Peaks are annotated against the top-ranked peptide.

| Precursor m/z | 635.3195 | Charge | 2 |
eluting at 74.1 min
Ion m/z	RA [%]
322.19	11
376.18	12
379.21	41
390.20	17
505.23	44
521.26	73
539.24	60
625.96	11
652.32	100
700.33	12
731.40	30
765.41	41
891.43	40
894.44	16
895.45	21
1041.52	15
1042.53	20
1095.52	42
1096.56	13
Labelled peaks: y(2) at 322.19 | y(3) at 379.21 | y(4) at 539.24 | y(5) at 652.32 | y(6) at 765.41 | y(7) at 894.44 | y(8) at 1041.52 | y(8)^2 at 521.26 | b(3) at 376.18 | b(4) at 505.23 | b(6) at 731.40 | b(7) at 891.43 | b(9) at 1095.52 | internal IFE at 390.20 | y(8) M+1 at 1042.53
Proposed sequence: DIFEIIC[Carbamidomethyl]GFR [0.99]
Elemental formula: C58H88N14O16S | Monoisotopic mass: 1268.6223 Da | Matched intensity: 91% | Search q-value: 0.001 | Protein: Ribosome biogenesis protein TSR1, putative (PF3D7_1451900, Q8IKV7) | Location: 749-758 | Organism: Plasmodium falciparum | Residues whose order the peaks leave open: D1-I2

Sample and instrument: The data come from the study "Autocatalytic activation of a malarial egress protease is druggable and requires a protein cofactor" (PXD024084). Sample: Plasmodium falciparum 3D7. The sample: material: schizonts (in human erythrocytes); extract: anti-HA immunoprecipitate, SDS-PAGE gel band; fraction: gel band B. Proteins were subjected to digestion with trypsin. Instrument: Orbitrap Fusion Lumos (fragmentation by CID).